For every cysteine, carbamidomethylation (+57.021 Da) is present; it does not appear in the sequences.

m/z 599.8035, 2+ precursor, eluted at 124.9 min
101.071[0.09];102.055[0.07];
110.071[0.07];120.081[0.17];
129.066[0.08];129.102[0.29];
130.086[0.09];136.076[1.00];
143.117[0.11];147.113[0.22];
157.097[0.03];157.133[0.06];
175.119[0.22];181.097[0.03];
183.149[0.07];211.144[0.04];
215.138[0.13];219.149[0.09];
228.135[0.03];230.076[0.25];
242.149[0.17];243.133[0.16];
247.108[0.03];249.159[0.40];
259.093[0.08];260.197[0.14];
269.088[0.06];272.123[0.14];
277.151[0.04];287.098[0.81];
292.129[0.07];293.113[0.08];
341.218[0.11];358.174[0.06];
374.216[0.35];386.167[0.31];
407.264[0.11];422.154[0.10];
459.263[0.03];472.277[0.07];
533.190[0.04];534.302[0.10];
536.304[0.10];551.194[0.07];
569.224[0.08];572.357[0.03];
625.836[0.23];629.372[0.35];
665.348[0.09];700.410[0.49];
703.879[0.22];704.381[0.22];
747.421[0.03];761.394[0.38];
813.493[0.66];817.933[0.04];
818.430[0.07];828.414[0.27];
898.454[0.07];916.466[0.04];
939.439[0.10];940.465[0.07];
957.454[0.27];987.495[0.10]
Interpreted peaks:
147.113 y(1) +K
260.197 y(2) +L
407.264 y(3) +F
536.304 y(4) +E
665.348 y(5) +E
828.414 y(6) +Y
957.454 y(7) +E
129.066 b(2) +GA
242.149 b(3) +I
129.102 y(1)-18
130.086 y(1)-17
939.439 y(7)-18
101.071 a(2)
422.154 internal EYE
551.194 internal EYEE
569.224 internal YEEF
102.055 immonium E
120.081 immonium F
136.076 immonium Y
Top hit: GAIEYEEFLK
Estimated probability: 99%
Runners-up: -
Mods: none | Precursor mass error: +0.6 ppm | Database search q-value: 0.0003 | Order taken from the database: G1-A2

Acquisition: The digest was prepared with trypsin. These spectra were measured on Q Exactive.